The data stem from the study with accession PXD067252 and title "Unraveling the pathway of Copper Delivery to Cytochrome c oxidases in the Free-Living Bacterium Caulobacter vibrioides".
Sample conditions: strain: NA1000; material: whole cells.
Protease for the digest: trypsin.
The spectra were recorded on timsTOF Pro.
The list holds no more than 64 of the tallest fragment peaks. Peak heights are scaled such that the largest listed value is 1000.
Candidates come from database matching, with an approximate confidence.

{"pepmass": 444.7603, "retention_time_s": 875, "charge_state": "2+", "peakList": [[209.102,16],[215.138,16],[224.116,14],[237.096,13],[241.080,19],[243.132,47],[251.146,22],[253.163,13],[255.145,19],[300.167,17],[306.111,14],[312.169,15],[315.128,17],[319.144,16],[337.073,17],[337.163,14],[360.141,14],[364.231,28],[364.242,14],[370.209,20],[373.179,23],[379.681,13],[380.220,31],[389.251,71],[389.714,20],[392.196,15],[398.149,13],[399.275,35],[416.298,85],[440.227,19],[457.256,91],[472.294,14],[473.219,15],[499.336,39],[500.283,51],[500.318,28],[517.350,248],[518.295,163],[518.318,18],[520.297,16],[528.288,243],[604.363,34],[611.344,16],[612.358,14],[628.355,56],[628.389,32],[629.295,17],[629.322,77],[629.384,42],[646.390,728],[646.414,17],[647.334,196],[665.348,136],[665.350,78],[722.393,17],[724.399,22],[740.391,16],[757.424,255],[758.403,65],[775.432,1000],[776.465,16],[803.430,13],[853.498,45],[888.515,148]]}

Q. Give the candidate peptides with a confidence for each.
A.
  IEETLRK (confidence 95%)

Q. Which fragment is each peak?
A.
  215.138 a2
  243.132 b2
  360.141 int EET
  399.275 y3-NH3
  416.298 y3
  473.219 b4
  499.336 y4-H2O
  500.283 int ETLR
  500.318 y4-NH3
  517.350 y4
  628.389 y5-H2O
  646.390 y5
  724.399 b6-H2O
  757.424 y6-H2O
  758.403 y6-NH3
  775.432 y6
  888.515 precursor